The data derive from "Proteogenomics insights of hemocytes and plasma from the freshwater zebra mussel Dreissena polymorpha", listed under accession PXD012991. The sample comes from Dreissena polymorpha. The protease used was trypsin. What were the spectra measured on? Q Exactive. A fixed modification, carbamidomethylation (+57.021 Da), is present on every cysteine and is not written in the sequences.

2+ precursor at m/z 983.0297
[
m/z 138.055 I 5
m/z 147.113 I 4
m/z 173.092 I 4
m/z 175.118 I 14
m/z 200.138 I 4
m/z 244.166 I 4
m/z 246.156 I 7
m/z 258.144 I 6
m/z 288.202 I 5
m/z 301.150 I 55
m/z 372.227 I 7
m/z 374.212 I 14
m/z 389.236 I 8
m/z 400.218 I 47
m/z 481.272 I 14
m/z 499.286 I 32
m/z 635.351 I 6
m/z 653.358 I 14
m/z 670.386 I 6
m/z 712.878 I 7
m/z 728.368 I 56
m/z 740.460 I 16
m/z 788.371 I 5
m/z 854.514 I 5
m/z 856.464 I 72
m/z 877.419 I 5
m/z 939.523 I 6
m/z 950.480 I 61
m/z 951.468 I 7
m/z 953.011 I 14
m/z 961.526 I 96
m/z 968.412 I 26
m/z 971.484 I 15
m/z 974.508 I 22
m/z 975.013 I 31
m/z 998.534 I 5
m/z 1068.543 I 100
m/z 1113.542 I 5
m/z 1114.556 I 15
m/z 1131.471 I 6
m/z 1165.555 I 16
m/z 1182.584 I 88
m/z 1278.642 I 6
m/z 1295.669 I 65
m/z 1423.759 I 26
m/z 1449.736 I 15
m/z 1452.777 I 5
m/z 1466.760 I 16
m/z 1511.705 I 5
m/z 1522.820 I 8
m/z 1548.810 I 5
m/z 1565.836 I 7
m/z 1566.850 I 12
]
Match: TAQVVK(+43.01)INPDKPQEQAR - good
Molecular formula: C83H141N27O28; Theoretical neutral mass: 1964.0439 Da; Bond coverage: 13 of 16; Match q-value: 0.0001; Protein match: Methenyltetrahydrofolate synthase domain-containing protein (DPMN_070751, A0A9D3Z3N2); Residues: 95-111
Interpreted peaks: b2 173.092, y1 175.118, y2 246.156, b3 301.150, y3 374.212, b4 400.218, b5-H2O 481.272, b5 499.286, b6-NH3 653.358, b6 670.386, y6 728.368, y7 856.464, y8 971.484, precursor-NH3^2 974.508, precursor-NH3^2 iso1 975.013, y9 1068.543, y10-NH3 1165.555, y10 1182.584, y11-NH3 1278.642, y11 1295.669, y12-NH3 1449.736, y12 1466.760, y13-NH3 1548.810, y13 1565.836, y13 iso1 1566.850